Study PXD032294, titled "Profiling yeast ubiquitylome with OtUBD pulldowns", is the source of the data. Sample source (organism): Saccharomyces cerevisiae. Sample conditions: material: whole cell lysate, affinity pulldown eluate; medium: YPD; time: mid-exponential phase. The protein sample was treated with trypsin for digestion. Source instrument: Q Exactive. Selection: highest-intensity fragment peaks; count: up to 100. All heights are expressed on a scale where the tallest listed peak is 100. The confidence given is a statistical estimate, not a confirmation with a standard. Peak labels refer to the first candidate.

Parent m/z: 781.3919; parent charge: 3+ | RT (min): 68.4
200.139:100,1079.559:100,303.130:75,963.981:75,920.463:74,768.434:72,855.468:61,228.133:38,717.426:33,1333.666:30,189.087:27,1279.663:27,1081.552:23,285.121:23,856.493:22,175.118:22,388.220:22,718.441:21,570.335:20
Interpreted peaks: y1 +R 175.118, y5 570.335, y7 +PT 768.434, y8 +S 855.468, y10 +SH 1079.559, y12 +SI 1279.663, y18++ 920.463, y19++ +S 963.981, b2 +TS 189.087, b3 +N 303.130, b3-H2O 285.121, NI-CO internal 200.139, NI internal 228.133
Candidate sequences: {"TSNISPSTSSTSISHSPTPANLR": "90%"}
Bond coverage: 10 of 22
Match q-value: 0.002
From protein: Protein LDB19 (LDB19, Q12502)
Location: 109-131
Protein's organism: Saccharomyces cerevisiae
Termini: one end was not made by the enzyme